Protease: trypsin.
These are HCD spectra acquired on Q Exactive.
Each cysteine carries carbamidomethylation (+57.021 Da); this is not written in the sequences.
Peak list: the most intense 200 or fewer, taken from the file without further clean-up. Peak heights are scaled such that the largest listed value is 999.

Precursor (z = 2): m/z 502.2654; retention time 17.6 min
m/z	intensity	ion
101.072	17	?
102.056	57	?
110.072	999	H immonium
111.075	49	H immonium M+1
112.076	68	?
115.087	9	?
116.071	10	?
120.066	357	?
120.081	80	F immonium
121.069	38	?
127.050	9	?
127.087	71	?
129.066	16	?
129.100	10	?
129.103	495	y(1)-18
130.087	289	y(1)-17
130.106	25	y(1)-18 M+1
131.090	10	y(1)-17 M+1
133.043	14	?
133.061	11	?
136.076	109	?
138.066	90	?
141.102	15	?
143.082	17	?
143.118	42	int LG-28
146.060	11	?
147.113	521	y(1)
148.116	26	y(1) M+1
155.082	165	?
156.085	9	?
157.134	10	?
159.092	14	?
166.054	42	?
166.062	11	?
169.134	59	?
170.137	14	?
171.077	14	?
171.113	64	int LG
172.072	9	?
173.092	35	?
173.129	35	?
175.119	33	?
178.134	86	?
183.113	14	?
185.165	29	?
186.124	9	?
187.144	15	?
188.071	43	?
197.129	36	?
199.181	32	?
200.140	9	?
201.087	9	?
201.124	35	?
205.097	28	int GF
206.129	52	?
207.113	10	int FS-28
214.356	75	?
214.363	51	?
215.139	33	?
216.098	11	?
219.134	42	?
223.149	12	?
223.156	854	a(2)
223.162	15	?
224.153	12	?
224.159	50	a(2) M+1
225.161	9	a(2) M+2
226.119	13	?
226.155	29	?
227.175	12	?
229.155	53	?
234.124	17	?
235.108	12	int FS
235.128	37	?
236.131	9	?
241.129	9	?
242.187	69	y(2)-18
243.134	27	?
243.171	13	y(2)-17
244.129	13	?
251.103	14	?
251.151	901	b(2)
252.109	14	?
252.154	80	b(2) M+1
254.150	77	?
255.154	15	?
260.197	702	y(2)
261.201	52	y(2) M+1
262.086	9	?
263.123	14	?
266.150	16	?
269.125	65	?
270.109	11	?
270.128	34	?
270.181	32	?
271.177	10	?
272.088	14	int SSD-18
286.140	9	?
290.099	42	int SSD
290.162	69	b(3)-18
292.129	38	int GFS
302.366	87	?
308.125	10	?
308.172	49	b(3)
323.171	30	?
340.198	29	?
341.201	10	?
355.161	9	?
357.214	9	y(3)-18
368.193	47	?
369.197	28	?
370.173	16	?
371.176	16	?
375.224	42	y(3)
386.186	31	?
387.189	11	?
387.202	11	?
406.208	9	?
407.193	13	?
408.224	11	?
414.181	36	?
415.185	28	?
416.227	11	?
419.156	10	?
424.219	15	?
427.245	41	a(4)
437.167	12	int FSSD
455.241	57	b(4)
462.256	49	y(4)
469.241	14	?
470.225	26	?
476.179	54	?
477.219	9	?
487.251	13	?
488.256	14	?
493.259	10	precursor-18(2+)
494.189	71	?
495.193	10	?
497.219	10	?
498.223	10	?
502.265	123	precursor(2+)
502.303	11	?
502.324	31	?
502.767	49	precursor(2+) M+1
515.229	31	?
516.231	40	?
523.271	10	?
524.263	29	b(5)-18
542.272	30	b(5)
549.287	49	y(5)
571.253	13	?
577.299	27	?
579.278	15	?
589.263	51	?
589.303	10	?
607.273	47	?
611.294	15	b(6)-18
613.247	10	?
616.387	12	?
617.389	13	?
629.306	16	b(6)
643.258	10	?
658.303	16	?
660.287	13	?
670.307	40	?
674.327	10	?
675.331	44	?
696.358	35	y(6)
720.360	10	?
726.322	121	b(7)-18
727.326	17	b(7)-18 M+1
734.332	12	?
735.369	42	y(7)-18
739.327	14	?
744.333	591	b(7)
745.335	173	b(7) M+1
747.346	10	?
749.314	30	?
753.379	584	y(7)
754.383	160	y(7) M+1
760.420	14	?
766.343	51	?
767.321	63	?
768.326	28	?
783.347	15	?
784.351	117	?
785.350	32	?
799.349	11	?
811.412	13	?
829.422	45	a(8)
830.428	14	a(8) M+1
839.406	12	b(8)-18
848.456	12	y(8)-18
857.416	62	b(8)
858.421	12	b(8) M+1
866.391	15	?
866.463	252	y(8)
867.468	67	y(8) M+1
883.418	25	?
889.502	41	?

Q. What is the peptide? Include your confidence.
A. HLGFSSDIK
Confidence: 99%